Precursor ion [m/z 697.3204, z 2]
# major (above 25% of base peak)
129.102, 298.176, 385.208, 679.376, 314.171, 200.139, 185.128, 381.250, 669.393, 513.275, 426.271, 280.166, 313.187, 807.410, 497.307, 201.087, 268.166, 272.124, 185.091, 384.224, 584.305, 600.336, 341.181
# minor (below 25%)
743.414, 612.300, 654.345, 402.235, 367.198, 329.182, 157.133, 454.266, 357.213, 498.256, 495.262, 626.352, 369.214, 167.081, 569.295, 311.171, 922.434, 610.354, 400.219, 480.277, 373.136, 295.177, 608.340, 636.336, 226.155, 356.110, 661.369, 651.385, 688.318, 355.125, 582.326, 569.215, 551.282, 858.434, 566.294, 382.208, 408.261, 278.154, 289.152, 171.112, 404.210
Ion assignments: {"y1-H2O": 129.102, "y2": 278.154, "b3-H2O": 355.125, "b3-NH3": 356.110, "b3": 373.136, "y7^2": 404.210, "b5-H2O": 569.215, "parent-H2O^2": 688.318, "y7-CH4SO": 743.414, "y7": 807.410, "y8-CH4SO": 858.434, "y8": 922.434}
Candidates:
1. QDEVDPM[+15.9949]VSVMK	about even, 45%
2. QDEVDPMVSVM[+15.9949]K	less likely, 10%
3. something else	about even, 45%
Too few site-determining ions to place the modification firmly.

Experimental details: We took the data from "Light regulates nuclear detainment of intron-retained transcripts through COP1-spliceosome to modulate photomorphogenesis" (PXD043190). Sample species: Arabidopsis thaliana. Sample conditions: genotype: DCS2 overexpression (YFP tag); treatment: immunoprecipitation bait DCS2 (YFP tag). The sample was digested using trypsin. Instrument used: Orbitrap Fusion. Fragmentation used: HCD.